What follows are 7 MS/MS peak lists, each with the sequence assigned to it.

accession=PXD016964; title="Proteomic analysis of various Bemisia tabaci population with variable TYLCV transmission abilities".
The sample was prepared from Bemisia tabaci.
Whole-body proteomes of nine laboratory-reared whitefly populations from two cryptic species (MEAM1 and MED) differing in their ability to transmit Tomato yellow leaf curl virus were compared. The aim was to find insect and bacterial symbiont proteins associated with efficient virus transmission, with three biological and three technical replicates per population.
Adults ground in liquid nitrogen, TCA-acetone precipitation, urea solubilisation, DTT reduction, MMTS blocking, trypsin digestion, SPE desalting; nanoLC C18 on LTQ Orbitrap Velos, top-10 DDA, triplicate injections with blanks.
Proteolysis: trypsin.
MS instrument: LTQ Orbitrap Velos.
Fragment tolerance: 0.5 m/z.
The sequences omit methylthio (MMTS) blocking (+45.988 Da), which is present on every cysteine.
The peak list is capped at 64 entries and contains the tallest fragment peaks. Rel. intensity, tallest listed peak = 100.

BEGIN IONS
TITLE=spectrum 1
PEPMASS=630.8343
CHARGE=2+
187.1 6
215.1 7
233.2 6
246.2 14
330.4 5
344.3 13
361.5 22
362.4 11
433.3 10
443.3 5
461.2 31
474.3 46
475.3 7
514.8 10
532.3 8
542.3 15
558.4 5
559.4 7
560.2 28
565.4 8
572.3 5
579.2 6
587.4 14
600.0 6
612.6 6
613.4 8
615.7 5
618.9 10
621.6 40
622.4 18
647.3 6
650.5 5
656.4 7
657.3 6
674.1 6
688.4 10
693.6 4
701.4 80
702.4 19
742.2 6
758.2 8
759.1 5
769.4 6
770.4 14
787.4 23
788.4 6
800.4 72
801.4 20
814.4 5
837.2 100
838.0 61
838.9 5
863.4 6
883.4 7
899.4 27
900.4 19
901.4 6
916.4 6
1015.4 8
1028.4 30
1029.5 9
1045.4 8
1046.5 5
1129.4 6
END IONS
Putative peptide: MTEVVNIIDAR [0.99]
Explained intensity: 58%
Bond coverage: 8 of 10
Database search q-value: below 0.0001
Taxon: Bemisia tabaci
Precursor neutral mass: 1259.654 Da
Interpreted peaks:
b2-18	215.1
b2	233.2
y2	246.2
a4	433.3
b4-18	443.3
b4	461.2
y4	474.3
y4+i	475.3
y9^2	514.8
a5	532.3
b5-18	542.3
b5	560.2
y10^2	565.4
y5	587.4
parent-18^2	621.6
b6-18	656.4
y6	701.4
y6+i	702.4
b7-18	769.4
b7-17	770.4
b7	787.4
b7+i	788.4
y7	800.4
y7+i	801.4
b8-17	883.4
y8	899.4
b9	1015.4
y9	1028.4
y9+i	1029.5

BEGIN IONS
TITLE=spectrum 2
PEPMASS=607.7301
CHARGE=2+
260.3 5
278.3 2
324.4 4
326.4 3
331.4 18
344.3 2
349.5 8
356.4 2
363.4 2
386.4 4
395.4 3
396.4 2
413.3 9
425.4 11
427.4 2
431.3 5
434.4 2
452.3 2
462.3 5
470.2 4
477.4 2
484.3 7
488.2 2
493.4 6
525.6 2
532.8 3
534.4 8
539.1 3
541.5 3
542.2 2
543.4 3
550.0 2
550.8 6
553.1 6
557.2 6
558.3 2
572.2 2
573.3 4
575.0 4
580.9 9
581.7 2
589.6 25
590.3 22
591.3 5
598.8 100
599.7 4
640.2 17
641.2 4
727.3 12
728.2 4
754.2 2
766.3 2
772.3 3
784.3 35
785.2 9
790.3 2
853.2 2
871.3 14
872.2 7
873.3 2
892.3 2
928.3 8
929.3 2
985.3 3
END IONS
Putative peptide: GGDGGSGSSQTCR [0.99]
Explained intensity: 52%
Bond coverage: 9 of 12
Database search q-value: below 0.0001
Taxon: Bemisia tabaci
Precursor neutral mass: 1213.446 Da
Interpreted peaks:
b7	488.2
y11^2	550.8
y4	553.1
b8-18	557.2
b8-18+i	558.3
parent-18^2	598.8
y5	640.2
y5+i	641.2
y6	727.3
y6+i	728.2
b10-18	772.3
y7	784.3
y7+i	785.2
b10	790.3
y8	871.3
y8+i	872.2
y9	928.3
y9+i	929.3
y10	985.3

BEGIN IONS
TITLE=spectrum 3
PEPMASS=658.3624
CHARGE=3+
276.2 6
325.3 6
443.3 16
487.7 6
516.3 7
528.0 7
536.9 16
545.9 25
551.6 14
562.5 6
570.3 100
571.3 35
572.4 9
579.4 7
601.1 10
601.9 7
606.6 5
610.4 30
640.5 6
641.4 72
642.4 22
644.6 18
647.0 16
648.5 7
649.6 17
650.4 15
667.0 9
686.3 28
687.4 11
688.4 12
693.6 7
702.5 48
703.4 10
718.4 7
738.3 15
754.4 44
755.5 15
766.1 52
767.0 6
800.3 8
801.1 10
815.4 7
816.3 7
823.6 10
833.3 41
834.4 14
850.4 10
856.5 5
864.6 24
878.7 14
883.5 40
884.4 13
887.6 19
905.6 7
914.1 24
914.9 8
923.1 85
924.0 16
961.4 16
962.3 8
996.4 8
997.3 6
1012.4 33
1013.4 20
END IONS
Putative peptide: KAQDSGVFKEELAPVQVK [0.99]
Explained intensity: 74%
Bond coverage: 13 of 17
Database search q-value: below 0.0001
Taxon: Bemisia tabaci
Precursor neutral mass: 1972.065 Da
Interpreted peaks:
b10-18^2	536.9
b10^2	545.9
y5	570.3
y5+i	571.3
b11^2	610.4
y6	641.4
y6+i	642.4
y11^2	644.6
b12^2	667.0
b7	686.3
b7+i	687.4
b13^2	702.5
y7	754.4
y7+i	755.5
y14^2	766.1
b15^2	800.3
b8-18	815.4
b8-17	816.3
y15^2	823.6
b8	833.3
b8+i	834.4
b16^2	864.6
y8	883.5
y8+i	884.4
y16^2	887.6
b17^2 or y17-18^2	914.1
y17^2	923.1
b9	961.4
b9+i	962.3
y9	1012.4
y9+i	1013.4

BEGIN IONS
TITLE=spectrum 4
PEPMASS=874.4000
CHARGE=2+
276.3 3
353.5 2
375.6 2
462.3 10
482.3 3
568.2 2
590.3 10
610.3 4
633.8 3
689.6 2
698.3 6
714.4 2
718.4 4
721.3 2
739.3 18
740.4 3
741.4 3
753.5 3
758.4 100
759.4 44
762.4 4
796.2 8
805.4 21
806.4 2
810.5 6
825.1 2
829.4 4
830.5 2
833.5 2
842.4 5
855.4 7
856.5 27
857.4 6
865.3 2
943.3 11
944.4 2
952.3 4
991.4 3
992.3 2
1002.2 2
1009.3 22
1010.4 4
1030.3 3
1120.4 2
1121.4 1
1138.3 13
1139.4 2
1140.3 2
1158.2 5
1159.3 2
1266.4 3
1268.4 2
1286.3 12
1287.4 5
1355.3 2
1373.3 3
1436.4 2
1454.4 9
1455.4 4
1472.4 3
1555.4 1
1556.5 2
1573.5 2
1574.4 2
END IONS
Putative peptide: [Gln->pyro-Glu]-QLQEQEGM[Oxidation]SQQSVTR [0.99]
Explained intensity: 47%
Bond coverage: 13 of 14
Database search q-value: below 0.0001
Taxon: Bemisia tabaci
Precursor neutral mass: 1746.785 Da
Interpreted peaks:
y2	276.3
y4	462.3
b4	482.3
y5	590.3
b5	610.3
y11^2	633.8
y12^2	698.3
y6	718.4
b6-18	721.3
b6	739.3
b6+i	740.4
y13^2	762.4
b7	796.2
y7	805.4
y7+i	806.4
parent-18^2	865.3
b8	943.3
b8+i	944.4
y8	952.3
y9-18	991.4
y9	1009.3
y9+i	1010.4
b9	1030.3
y10	1138.3
y10+i	1139.4
y11	1266.4
b11-18	1268.4
b11	1286.3
b11+i	1287.4
b12	1373.3
b13-18	1454.4
b13-18+i	1455.4
b13	1472.4
b14	1573.5
b14+i	1574.4

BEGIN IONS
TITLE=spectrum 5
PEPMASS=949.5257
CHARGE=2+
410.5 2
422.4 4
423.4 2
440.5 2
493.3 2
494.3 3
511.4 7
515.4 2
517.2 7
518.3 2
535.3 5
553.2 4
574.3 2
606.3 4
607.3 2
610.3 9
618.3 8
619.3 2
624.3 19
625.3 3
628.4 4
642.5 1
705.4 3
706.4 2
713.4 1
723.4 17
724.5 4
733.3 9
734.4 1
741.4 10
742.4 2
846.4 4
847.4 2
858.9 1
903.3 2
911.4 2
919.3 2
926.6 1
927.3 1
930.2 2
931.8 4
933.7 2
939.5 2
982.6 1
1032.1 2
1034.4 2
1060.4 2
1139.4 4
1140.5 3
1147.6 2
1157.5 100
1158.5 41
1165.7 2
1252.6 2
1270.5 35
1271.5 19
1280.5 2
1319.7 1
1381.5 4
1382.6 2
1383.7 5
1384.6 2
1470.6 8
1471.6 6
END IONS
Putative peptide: GSLAVSILPITLDTPMNR [0.99]
Explained intensity: 74%
Bond coverage: 8 of 17
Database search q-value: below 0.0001
Taxon: Bemisia tabaci
Precursor neutral mass: 1897.037 Da
Interpreted peaks:
y4	517.2
y4+i	518.3
b7-18	610.3
y5	618.3
y5+i	619.3
b7	628.4
b8-18	723.4
b8-18+i	724.5
y6	733.3
y6+i	734.4
b8	741.4
b8+i	742.4
y7	846.4
y7+i	847.4
b11-18	1034.4
y10-18	1139.4
b12-18	1147.6
y10	1157.5
y10+i	1158.5
b12	1165.7
y11	1270.5
y11+i	1271.5
b13	1280.5
y12	1383.7
y12+i	1384.6
y13	1470.6
y13+i	1471.6

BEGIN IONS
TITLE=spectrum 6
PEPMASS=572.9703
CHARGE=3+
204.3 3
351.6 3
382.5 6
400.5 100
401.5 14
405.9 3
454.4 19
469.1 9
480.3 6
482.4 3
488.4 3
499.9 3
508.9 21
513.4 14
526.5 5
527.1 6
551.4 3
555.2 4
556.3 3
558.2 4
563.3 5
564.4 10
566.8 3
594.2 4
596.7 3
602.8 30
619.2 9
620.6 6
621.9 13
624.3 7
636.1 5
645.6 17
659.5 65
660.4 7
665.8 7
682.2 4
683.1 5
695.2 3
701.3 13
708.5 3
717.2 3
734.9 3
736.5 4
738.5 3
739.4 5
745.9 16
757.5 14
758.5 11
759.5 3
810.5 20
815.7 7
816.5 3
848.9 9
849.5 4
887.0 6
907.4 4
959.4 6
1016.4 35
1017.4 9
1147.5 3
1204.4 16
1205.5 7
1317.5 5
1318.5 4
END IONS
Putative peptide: ILGLGDLGACGMGIPVGK [0.90]
Explained intensity: 67%
Bond coverage: 9 of 17
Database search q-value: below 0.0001
Taxon: Bemisia tabaci
Precursor neutral mass: 1715.889 Da
Interpreted peaks:
y2	204.3
y4	400.5
y4+i	401.5
b9^2	405.9
y9^2 or b5	454.4
b10^2	480.3
b11^2	508.9
y5	513.4
b13^2	602.8
b14^2	659.5
y7	701.3
b8	739.4
y16^2	745.9
b16^2	757.5
b9	810.5
y9	907.4
b10	959.4
b11	1016.4
b11+i	1017.4
b12	1147.5
b13	1204.4
b13+i	1205.5
b14	1317.5
b14+i	1318.5

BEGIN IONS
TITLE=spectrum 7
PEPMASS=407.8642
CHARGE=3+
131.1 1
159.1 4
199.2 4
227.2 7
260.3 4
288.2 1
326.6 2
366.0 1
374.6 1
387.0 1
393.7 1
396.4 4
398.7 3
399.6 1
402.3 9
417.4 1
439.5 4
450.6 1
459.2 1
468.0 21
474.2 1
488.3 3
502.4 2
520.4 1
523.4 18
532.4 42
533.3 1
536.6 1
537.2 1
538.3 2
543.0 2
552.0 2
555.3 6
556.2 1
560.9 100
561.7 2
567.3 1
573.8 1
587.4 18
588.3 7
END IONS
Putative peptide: TGEGFYKYEK [0.99]
Explained intensity: 68%
Bond coverage: 3 of 9
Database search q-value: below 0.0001
Taxon: Bemisia tabaci
Precursor neutral mass: 1220.571 Da
Interpreted peaks:
b2	159.1
parent-18^3	402.3
y7^2	468.0
y8-18^2	523.4
y8^2	532.4
y9^2	560.9